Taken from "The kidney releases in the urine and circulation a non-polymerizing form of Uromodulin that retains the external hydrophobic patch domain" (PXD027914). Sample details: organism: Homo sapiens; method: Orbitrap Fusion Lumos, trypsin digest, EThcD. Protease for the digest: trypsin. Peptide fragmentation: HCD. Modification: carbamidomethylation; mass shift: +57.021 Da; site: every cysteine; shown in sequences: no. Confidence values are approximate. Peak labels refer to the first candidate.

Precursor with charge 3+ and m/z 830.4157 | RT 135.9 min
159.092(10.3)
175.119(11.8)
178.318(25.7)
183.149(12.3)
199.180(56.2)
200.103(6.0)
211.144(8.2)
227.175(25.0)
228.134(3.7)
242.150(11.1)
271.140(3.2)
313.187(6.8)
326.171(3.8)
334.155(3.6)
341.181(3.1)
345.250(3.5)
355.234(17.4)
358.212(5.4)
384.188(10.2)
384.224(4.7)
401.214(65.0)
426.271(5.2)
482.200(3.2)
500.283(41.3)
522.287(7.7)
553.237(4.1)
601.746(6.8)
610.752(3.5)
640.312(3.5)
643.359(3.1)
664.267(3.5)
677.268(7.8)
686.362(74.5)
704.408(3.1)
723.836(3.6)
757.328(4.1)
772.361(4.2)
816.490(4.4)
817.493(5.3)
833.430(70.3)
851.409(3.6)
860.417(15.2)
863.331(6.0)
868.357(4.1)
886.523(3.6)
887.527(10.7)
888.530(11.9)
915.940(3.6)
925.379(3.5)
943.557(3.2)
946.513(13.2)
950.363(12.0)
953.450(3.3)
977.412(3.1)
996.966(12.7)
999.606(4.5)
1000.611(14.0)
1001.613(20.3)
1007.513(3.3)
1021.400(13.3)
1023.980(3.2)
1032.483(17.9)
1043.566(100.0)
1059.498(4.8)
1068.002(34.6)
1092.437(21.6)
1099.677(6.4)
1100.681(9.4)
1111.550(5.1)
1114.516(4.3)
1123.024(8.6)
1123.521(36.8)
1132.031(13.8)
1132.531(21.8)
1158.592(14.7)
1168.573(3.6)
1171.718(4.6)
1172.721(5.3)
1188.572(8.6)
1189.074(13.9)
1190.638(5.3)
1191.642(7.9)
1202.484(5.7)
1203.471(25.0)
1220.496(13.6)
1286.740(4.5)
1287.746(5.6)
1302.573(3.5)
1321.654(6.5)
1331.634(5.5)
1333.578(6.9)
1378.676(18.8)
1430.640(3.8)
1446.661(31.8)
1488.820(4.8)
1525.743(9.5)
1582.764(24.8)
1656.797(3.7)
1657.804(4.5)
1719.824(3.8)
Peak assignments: y1 at 175.119; y3 at 401.214; y4 at 500.283; y5 at 686.362; y6 at 833.430; y7 at 946.513; y8 at 1043.566; y8²⁺ at 522.287; y9 at 1158.592; y10 at 1321.654; y11 at 1378.676; y12 at 1525.743; y13 at 1582.764; y14 at 1719.824; y14²⁺ at 860.417; y16²⁺ at 953.450; y17²⁺ at 996.966; y18²⁺ at 1032.483; y19²⁺ at 1068.002; y20²⁺ at 1132.031; y21²⁺ at 1188.572; b2 at 227.175; b3 at 355.234; b4 at 426.271; b11 at 1111.550; b12 at 1168.573; b13 at 1331.634; b14 at 1446.661; b14²⁺ at 723.836; b15²⁺ at 772.361; b16 at 1656.797; y3-NH3 at 384.188; y14-H2O²⁺ at 851.409; y15-H2O²⁺ at 915.940; y20-H2O²⁺ at 1123.024; y20-NH3²⁺ at 1123.521; a2 at 199.180; PL-CO internal at 183.149; QA internal at 200.103; PL internal at 211.144; LQ internal at 242.150; QAA internal at 271.140; LQA internal at 313.187; DPL internal at 326.171; FW internal at 334.155; PLF internal at 358.212; LQAA internal at 384.224; PLFWV internal at 643.359; imm. W at 159.092; y20²⁺ M+1 at 1132.531; y21²⁺ M+1 at 1189.074; b16 M+1 at 1657.804
Call: ILQAASGEHGFGYDPLFWVPER, 0.99
Modified residues: none; Elemental formula: C117H165N29O32; Precursor error: +3.1 ppm; Cleavages seen: 19 of 21; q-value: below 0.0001; Observed mass: 2488.225 Da